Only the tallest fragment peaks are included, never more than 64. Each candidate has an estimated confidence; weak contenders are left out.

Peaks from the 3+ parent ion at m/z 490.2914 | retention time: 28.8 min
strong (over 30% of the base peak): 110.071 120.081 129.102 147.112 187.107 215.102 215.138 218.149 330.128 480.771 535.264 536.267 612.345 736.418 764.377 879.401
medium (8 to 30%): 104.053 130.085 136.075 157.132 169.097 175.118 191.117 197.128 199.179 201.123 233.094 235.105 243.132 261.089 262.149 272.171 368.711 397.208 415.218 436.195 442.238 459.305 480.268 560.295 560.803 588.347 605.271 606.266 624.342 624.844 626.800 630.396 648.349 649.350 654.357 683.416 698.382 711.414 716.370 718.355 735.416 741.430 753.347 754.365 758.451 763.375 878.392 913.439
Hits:
1) GRDLIGVQNLQKK - 90%
Modified residues: none; Formula: C63H113N21O19; Precursor mass error: +0.1 ppm; Backbone bonds with an ion: 5 of 12; Residues whose order the peaks leave open: G1-L4, I5-G6, N9-K12
Ions assigned: 129.102 -> y1-H2O; 130.085 -> y1-NH3; 147.112 -> y1; 442.238 -> b4; 612.345 -> b6; 630.396 -> y5; 683.416 -> a7; 711.414 -> b7; 741.430 -> y6-NH3; 758.451 -> y6
Probably mixed in: VDDIVC(+57.02)TR [z=2] - 175.118 -> y1; 215.102 -> b2; 330.128 -> b3; 436.195 -> y3; 535.264 -> y4; 648.349 -> y5; 763.375 -> y6

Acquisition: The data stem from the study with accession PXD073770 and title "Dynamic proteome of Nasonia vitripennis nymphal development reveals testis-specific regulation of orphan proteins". The sample originates from Nasonia vitripennis. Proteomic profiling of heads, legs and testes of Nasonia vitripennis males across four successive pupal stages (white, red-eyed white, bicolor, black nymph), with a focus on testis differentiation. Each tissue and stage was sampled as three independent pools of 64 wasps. The digesting enzyme was trypsin. Acquisition instrument: Q Exactive HF.